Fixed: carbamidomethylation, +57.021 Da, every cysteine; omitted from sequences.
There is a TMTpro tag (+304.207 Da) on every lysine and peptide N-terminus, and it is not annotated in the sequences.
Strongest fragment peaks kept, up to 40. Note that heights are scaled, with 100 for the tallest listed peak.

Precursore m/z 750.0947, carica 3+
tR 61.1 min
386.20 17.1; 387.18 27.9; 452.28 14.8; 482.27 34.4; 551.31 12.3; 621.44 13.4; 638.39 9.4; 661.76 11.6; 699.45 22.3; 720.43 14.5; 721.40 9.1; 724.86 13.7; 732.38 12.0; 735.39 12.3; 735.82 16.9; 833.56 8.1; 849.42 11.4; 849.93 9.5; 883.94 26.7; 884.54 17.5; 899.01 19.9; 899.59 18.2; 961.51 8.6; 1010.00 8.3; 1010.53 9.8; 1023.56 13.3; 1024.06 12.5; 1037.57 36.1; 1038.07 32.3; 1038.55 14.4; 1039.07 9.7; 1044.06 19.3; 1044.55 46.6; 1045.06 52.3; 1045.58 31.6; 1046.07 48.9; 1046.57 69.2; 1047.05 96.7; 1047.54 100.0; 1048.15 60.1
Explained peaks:
| m/z | ion |
|---|---|
| 482.27 | y(4) |
| 661.76 | y(11)^2 |
| 849.42 | y(15)^2 |
| 899.01 | y(16)^2 |
| 452.28 | b(1) |
| 551.31 | b(2) |
| 883.94 | b(13)^2 |
| 1037.57 | b(16)^2 |
| 720.43 | y(6)-NH3 |
| 833.56 | y(7)-NH3 |
| 638.39 | y(5) or b(3) |
Proposed peptides:
  FVSTTSQNTQLVRPPIR | 0.90
Monoisotopic mass: 2247.2660 Da
Matched intensity: 19%
Source protein: Cytoskeleton-associated protein 2 (CKAP2, Q8WWK9)
Location: 242-258
Taxon: Homo sapiens
Residues whose order the peaks leave open: S3-S6, Q7-R13, P14-I16

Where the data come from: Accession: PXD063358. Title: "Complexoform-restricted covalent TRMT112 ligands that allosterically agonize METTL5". Species sampled: Homo sapiens. Chemical proteomic (activity-based protein profiling) study of bicyclopyrrolidine acrylamide stereoprobes to find proteins they engage stereoselectively in human cancer cells, leading to a TRMT112 ligand that acts only in the METTL5 complex. These runs are fractions of one TMT multiplex from protein-directed ABPP in Ramos cells pretreated with non-alkyne competitors or DMSO and then with stereomatched alkyne probes. Experimental condition: strain: Ramos; material: cells; extract: streptavidin enrichment of probe-labelled proteins (protein-directed ABPP); method: TMT multiplex, MS3, Orbitrap; multiplexed conditions: DMSO or competitors FWG-1A, FWG-1B, FWG-2A, FWG-2B (50 µM, 3 h) followed by alkyne probes FWG-3A, FWG-3B, FWG-4A, FWG-4B (10 µM, 1 h); fraction: 01. For digestion, trypsin was used. These are CID spectra. Expect fragment mass errors of up to 0.5 m/z.